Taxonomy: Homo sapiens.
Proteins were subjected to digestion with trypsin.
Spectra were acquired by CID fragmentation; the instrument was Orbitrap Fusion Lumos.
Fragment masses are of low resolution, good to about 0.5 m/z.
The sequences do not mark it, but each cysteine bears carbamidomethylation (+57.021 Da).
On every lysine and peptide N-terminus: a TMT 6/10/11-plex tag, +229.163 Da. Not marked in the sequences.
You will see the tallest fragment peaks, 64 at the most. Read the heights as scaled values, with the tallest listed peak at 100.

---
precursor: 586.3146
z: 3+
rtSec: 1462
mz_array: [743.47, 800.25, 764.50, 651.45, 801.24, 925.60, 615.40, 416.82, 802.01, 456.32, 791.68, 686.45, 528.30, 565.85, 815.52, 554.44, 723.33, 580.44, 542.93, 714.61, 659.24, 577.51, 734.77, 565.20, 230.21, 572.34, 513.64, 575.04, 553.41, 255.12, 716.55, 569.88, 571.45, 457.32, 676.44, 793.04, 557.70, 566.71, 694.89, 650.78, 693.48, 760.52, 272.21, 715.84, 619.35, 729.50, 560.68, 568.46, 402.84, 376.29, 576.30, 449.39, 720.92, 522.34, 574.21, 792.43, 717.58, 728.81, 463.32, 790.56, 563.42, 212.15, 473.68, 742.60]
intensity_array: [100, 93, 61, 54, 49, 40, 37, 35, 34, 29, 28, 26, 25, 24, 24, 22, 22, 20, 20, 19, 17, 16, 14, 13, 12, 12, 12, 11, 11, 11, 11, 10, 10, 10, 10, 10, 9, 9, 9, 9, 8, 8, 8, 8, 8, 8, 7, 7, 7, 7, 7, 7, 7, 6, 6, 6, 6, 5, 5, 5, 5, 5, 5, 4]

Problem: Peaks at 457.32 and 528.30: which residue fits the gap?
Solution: The residue mass of alanine (A) is 71.04, which matches the gap of 70.98.

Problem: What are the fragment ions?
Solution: 272.21 [y2], 457.32 [y4], 528.30 [y5], 615.40 [y6], 925.60 [y9], 463.32 [y9++], 569.88 [y11++], 456.32 [b2], 619.35 [b3], 676.44 [b4], 416.82 [b5++], 522.34 [b7++], 686.45 [b11++], 743.47 [b12++], 815.52 [b5-NH3], 580.44 [parent-H2O+++]

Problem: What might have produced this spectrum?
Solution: PEYGRPNVSAANPR 99%

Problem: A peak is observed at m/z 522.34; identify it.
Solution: The peak at m/z 522.34 belongs to b7++, i.e. the first 7 residues (PEYGRPN), charge 2+.

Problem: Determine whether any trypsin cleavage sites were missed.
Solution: The peptide contains none.

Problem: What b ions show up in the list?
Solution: b2, b3, b4, b5, b7, b11 and b12.

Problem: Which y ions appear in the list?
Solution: y2, y4, y5, y6, y9 and y11.